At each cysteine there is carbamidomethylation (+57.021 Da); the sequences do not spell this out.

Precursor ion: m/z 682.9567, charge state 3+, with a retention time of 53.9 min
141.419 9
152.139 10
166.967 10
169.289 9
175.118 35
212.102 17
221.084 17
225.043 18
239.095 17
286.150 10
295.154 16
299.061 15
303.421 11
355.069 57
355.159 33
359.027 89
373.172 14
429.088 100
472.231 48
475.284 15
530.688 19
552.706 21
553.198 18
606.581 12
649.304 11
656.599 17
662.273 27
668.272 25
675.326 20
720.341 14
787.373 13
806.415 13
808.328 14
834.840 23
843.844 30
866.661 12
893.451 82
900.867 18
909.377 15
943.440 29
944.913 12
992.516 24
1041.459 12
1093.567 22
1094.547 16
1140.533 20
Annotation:
175.118	y1
295.154	y4 2+
943.440	y8
472.231	y8 2+
808.328	y13 2+
843.844	y14 2+
909.377	y15 2+
606.581	y15 3+
944.913	y16 2+
286.150	y2-H2O
1041.459	y9-NH3
834.840	y14-H2O 2+
900.867	y15-NH3 2+
212.102	b3-H2O
355.159	internal-GAPE
Hits:
1. GTAMAYDQIDGAPEERER with a potassium ion in place of a proton (+37.956 Da) (unlocalised) 0.40
Precursor neutral mass: 2045.848 Da

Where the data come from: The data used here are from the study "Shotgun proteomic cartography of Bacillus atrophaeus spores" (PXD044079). The sample material stems from Bacillus atrophaeus ATCC 9372. Conditions of this sample: strain: ATCC 9372; material: spores; extract: SDS-PAGE single band, trypsin digest. Digestion: trypsin. The measurements were made on Q Exactive HF.